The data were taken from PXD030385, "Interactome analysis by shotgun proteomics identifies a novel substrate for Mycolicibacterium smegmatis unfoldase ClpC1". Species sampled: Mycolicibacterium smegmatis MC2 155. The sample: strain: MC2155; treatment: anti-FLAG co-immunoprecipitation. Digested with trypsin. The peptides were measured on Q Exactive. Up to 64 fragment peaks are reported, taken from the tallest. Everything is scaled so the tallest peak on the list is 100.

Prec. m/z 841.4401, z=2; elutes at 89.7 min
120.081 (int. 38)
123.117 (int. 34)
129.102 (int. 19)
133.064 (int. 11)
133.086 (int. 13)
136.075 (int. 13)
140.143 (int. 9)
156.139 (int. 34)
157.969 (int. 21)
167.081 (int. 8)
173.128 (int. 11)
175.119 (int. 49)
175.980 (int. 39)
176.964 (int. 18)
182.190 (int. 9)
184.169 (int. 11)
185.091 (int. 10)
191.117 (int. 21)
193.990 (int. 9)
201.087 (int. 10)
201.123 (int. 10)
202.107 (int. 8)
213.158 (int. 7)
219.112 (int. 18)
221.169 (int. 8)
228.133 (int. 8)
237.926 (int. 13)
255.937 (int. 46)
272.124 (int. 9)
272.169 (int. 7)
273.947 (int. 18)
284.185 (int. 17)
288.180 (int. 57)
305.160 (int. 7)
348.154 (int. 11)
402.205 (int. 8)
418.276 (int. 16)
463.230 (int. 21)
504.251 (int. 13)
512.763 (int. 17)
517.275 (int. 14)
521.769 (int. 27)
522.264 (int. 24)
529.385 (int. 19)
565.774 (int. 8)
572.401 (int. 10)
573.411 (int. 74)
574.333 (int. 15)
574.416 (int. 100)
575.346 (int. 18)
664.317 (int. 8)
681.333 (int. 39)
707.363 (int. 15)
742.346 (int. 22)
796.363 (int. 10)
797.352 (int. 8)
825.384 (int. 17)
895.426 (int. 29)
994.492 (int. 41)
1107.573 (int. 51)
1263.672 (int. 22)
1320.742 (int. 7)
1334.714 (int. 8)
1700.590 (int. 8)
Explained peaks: 120.081 [immonium F] | 175.119 [y1] | 191.117 [a2] | 219.112 [b2] | 228.133 [internal-AGV] | 272.124 [internal-AEA] | 305.160 [y2-NH3] | 348.154 [b3] | 463.230 [y4-NH3] | 664.317 [y6-NH3] | 681.333 [y6] | 796.363 [y7] | 895.426 [y8] | 994.492 [y9] | 1107.573 [y10] | 1263.672 [y12] | 1334.714 [y13]
Call: FAEAGVIVVDNSSAFR, strong
PTMs: none
Chemical formula: C75H116N20O24
Calculated monoisotopic mass: 1680.8471 Da
Precursor error: +11.0 ppm
Share of listed intensity explained: 30%
Cleavages seen: 9 of 15
Source protein: Aspartate-semialdehyde dehydrogenase (asd, A0R5N7)
Residues: 83-98
Taxon: Mycolicibacterium smegmatis
Measured neutral mass: 1680.866 Da
Order not fixed by the main ion series: F1-A2, G5-V6, N11-F15